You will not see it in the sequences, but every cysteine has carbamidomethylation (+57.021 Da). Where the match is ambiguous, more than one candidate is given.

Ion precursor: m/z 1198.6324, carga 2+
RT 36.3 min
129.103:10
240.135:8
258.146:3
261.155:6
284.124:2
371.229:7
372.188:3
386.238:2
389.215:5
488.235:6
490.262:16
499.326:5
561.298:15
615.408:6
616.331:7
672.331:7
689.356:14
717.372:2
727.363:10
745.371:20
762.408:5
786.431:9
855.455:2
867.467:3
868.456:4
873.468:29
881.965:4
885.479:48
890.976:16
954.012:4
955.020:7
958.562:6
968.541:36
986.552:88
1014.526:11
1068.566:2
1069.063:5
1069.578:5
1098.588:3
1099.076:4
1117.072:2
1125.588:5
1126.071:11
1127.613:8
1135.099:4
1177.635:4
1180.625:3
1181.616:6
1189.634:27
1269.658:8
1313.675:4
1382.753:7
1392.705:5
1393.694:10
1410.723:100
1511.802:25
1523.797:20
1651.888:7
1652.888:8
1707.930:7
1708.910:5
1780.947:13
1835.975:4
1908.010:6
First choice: LSTGEKEKLPGELEPVQATQNK
Assignment confidence: very likely, 90%
Modified residues: none
Formula: C103H174N28O37
Share of listed intensity explained: 91%
Backbone bonds with an ion: 16 of 21
Organism: Homo sapiens
Neutral mass: 2395.250 Da
Order taken from the database: L1-S2, T3-E5, G11-E12, P15-V16
Marked peaks:
261.16: y2
389.22: y3
490.26: y4
561.30: y5
689.36: y6
885.48: y8
1014.53: y9
1127.61: y10
1313.68: y12
1410.72: y13
1523.80: y14
762.41: y14++
1651.89: y15
1780.95: y16
890.98: y16++
955.02: y17++
1098.59: y20++
488.24: b5
616.33: b6
745.37: b7
873.47: b8
986.55: b9
1269.66: b12
1382.75: b13
1511.80: b14
1707.93: b16
1835.98: b17
954.01: b18++
1068.57: b20++
1125.59: b21++
129.10: y1-H2O
372.19: y3-NH3
672.33: y6-NH3
867.47: y8-H2O
868.46: y8-NH3
1392.71: y13-H2O
1393.69: y13-NH3
881.97: y16-H2O++
727.36: b7-H2O
855.46: b8-H2O
968.54: b9-H2O
1117.07: b21-NH3++
958.56: a9
1189.63: parent-H2O++
240.14: internal-EK-H2O
258.15: internal-EK
284.12: internal-PGE
371.23: internal-EKL
386.24: internal-KEK
499.33: internal-KEKL
1069.06: b20++ M+1
1652.89: y15 M+1

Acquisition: The biological material was derived from Homo sapiens. Acquired with HCD fragmentation.